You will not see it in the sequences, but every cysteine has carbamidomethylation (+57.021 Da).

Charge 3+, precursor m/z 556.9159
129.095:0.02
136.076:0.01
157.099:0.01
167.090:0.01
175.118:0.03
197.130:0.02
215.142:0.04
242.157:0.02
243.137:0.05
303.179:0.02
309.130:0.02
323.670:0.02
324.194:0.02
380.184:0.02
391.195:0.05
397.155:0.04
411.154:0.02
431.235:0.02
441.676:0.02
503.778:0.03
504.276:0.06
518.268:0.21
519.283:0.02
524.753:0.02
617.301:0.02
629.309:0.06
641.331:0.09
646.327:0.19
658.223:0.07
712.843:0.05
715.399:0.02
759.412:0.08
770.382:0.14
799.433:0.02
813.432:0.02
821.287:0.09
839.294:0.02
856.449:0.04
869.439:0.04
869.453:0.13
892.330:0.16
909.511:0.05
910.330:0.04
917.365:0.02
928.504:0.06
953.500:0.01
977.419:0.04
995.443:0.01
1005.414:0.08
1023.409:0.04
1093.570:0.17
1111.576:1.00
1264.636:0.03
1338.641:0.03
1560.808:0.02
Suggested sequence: EDCDRYALQSQQR
Est. probability: 99%
Other possibilities: nothing close
Formula: C66H105N23O26S; Theoretical neutral mass: 1667.7322 Da; Error: -3.8 ppm; Share of listed intensity explained: 35%; Backbone bonds with an ion: 9 of 12; Precursor neutral mass: 1667.726 Da; Order taken from the database: E1-D2, D4-Y6
Fragment matches: y1 +R (175.118); y2 +Q (303.179); y3 +Q (431.235); y4 +S (518.268); y5 +Q (646.327); y5²⁺ (323.670); y6 +L (759.412); y10 (1264.636); y11²⁺ +C (712.843); b6 (839.294); b7 +A (910.330); b8 +L (1023.409); y5-NH3 (629.309); y7-NH3 (813.432); b5-H2O (658.223); b6-H2O (821.287); b6-H2O²⁺ (411.154); b7-H2O (892.330); b8-H2O (1005.414); imm(Y) (136.076)

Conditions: The protein sample was treated with trypsin for digestion.